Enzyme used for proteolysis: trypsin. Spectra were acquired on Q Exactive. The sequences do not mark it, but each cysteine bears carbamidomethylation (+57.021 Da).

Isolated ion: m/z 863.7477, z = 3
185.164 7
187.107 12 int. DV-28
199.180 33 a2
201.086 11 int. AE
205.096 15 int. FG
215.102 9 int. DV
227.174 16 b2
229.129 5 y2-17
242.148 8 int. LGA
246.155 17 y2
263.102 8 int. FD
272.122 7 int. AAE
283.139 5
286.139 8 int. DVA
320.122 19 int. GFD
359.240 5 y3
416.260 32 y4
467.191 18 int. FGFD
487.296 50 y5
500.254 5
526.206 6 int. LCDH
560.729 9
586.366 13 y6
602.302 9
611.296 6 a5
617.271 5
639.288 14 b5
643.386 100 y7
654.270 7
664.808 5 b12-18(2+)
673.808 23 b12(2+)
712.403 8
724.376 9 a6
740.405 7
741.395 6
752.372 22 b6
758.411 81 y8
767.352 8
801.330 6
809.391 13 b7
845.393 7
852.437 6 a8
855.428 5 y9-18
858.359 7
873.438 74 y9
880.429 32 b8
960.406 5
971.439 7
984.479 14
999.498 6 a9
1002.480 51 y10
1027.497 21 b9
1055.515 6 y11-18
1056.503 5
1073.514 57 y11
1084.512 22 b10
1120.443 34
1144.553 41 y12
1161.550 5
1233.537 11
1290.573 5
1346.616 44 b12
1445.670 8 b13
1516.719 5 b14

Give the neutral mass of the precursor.
2588.221 Da, calculated as (m/z − 1.00728) × 3.

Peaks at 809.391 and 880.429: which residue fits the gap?
They sit 71.038 apart, and that matches alanine (A) (residue mass 71.037).

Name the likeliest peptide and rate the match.
LLCDHLGAFGFDVAAEDN[Deamidated]GVAGLAR
How sure: 99%
Alternative assignments: none

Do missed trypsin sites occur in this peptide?
No missed cleavages.

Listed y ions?
y2, y3, y4, y5, y6, y7, y8, y9, y10, y11 and y12.